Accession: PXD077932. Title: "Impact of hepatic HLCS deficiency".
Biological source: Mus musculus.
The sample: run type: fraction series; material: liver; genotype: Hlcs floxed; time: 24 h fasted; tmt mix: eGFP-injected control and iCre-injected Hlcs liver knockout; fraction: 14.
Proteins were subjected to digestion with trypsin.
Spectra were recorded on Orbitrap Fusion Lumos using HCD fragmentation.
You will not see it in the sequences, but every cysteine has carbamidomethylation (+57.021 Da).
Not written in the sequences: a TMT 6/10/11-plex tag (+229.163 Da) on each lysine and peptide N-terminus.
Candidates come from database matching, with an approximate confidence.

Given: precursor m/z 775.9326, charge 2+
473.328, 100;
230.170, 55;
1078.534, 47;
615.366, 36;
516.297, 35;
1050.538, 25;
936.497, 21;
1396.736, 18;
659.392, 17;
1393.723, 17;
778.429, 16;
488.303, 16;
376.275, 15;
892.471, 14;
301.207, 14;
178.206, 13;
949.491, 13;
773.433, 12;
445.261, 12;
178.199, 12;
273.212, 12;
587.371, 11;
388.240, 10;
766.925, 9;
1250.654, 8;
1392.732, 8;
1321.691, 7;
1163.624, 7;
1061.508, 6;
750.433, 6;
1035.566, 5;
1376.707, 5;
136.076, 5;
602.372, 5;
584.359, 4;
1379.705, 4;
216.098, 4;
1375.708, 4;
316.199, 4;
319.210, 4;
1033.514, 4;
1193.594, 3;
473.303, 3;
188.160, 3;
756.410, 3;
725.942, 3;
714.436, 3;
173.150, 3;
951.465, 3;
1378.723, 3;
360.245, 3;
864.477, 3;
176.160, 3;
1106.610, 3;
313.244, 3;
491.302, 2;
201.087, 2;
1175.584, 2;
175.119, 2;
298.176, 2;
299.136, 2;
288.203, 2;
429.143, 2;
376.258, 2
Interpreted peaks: 376.275 (y1 +K); 473.328 (y2 +P); 602.372 (y3 +E); 659.392 (y4 +G); 773.433 (y5 +N); 936.497 (y6 +Y); 1035.566 (y7 +V); 1106.610 (y8 +A); 1163.624 (y9 +G); 1250.654 (y10 +S); 301.207 (b1 +A); 388.240 (b2 +S); 445.261 (b3 +G); 516.297 (b4 +A); 615.366 (b5 +V); 778.429 (b6 +Y); 892.471 (b7 +N); 949.491 (b8 +G); 1078.534 (b9 +E); 1175.584 (b10 +P); 584.359 (y3-H2O); 756.410 (y5-NH3); 1061.508 (b9-NH3); 273.212 (a1); 360.245 (a2); 488.303 (a4); 587.371 (a5); 750.433 (a6); 864.477 (a7); 1050.538 (a9); 766.925 (p-H2O^2); 216.098 (internal-SGA); 136.076 (imm. Y); 230.170 (whole tag)
Hits:
- ASGAVYNGEPK (very strong)
Mods: only the fixed ones
Molecular formula: C63[13C]8H113N15[15N]2O21
Monoisotopic mass: 1549.8506 Da
Share of listed intensity explained: 79%
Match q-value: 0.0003
Protein: Sphingosine-1-phosphate lyase 1 (Sgpl1, Q8R0X7)
Residues: 145-155
Order taken from the database: none